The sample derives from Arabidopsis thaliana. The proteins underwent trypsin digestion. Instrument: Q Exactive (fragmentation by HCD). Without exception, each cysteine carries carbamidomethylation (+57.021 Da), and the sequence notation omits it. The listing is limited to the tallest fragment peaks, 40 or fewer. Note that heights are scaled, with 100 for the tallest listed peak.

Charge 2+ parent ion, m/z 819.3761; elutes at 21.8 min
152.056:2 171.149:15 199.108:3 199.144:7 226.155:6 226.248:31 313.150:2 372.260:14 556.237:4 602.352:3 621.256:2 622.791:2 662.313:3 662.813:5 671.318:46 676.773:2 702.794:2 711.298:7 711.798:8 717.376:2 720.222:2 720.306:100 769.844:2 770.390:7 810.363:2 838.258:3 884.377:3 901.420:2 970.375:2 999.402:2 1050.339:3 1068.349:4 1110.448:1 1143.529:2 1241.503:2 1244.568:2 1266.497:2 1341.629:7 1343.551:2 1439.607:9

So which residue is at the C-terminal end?
Lysine, written K.

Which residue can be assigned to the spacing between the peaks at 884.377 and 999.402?
A residue mass of 115.027, that of aspartate (D), matches the observed gap of 115.025.

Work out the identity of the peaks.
{"372.260": "y3", "602.352": "y5", "717.376": "y6", "884.377": "y7", "999.402": "y8", "1241.503": "y10", "621.256": "y10 2+", "1439.607": "y12", "720.306": "y12 2+", "769.844": "y13 2+", "199.144": "b2", "1266.497": "b11", "901.420": "y8-H3PO4", "1143.529": "y10-H3PO4", "1244.568": "y11-H3PO4", "622.791": "y11-H3PO4 2+", "1341.629": "y12-H3PO4", "671.318": "y12-H3PO4 2+", "711.298": "y12-H2O 2+", "711.798": "y12-NH3 2+", "171.149": "a2", "770.390": "precursor-H3PO4 2+", "810.363": "precursor-H2O 2+", "199.108": "int PT", "226.155": "int PK", "313.150": "int PTN", "556.237": "int PTNQD"}

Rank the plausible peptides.
1. VVPTNQDS[Phospho]DTEPKK 99%

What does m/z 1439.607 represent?
The peak at m/z 1439.607 is the ion y12, which here means the last 12 residues (PTNQDSDTEPKK), charge 1+.

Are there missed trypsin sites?
1: after K13.

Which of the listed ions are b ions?
b2 and b11.

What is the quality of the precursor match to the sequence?
The calculated m/z equals 819.3745; accordingly, the error equals +1.9 ppm.